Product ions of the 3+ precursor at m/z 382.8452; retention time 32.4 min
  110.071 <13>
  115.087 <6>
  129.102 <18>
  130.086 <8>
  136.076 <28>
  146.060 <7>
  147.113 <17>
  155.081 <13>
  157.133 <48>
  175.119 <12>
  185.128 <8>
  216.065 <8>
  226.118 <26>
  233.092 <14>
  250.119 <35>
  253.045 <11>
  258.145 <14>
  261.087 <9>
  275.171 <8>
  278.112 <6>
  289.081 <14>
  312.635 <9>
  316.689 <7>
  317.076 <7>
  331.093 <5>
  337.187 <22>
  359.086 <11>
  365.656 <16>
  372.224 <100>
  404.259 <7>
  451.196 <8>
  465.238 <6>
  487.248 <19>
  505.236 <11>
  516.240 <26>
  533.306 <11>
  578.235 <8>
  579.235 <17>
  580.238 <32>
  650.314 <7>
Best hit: QTQFHGSEGR
Confidence in the match: 30%
Lower-ranked matches: another sequence or form (70%)
Fragment ions: Imm-H (110.071) | y1 (175.119) | b4 (505.236)

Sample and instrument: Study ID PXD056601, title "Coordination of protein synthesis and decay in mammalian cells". Sample from Mus musculus. FASP digestion (TCEP reduction, iodoacetamide alkylation, trypsin/LysC), C18 StageTip desalting; nanoLC on 50 cm C18 column, 150 min gradient, Orbitrap Exploris 480, data-dependent HCD acquisition, label-free quantification. Proteolytic enzyme: trypsin. These are HCD spectra acquired on Orbitrap Exploris 480.